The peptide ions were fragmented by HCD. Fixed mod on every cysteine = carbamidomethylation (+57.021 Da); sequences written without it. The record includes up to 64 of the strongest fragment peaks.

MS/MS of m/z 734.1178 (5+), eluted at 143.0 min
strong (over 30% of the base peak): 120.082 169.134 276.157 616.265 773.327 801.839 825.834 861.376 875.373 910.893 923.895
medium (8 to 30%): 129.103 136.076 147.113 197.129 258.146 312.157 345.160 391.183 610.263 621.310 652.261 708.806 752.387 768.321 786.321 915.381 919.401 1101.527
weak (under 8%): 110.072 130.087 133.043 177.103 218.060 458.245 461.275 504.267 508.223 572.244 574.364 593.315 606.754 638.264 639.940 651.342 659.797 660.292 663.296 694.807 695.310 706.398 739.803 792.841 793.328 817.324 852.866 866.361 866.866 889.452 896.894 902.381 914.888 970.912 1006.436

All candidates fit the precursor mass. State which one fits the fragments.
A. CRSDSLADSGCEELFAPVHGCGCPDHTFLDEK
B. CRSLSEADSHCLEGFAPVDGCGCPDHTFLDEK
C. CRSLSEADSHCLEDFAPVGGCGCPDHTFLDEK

Option B. Matching b and y ions: 11 for A, 24 for B and 17 for C.

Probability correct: 99%
Labelled peaks:
| m/z | ion |
|---|---|
| 147.113 | y1 |
| 276.157 | y2 |
| 391.183 | y3 |
| 504.267 | y4 |
| 651.342 | y5 |
| 752.387 | y6 |
| 889.452 | y7 |
| 1101.527 | y9 |
| 659.797 | y11 2+ |
| 739.803 | y12 2+ |
| 768.321 | y13 2+ |
| 825.834 | y14 2+ |
| 923.895 | y16 2+ |
| 616.265 | y16 3+ |
| 919.401 | b8 |
| 1006.436 | b9 |
| 572.244 | b10 2+ |
| 652.261 | b11 2+ |
| 708.806 | b12 2+ |
| 773.327 | b13 2+ |
| 801.839 | b14 2+ |
| 875.373 | b15 2+ |
| 910.893 | b16 2+ |
| 639.940 | b17 3+ |
| 129.103 | y1-H2O |
| 130.087 | y1-NH3 |
| 258.146 | y2-H2O |
| 817.324 | y14-NH3 2+ |
| 914.888 | y16-H2O 2+ |
| 915.381 | y16-NH3 2+ |
| 902.381 | b8-NH3 |
| 792.841 | b14-H2O 2+ |
| 793.328 | b14-NH3 2+ |
| 866.361 | b15-H2O 2+ |
| 866.866 | b15-NH3 2+ |
| 133.043 | a1 |
| 169.134 | PV-CO internal |
| 197.129 | PV internal |
| 218.060 | GC internal |
| 312.157 | PVD internal |
| 110.072 | immonium H |
| 120.082 | immonium F |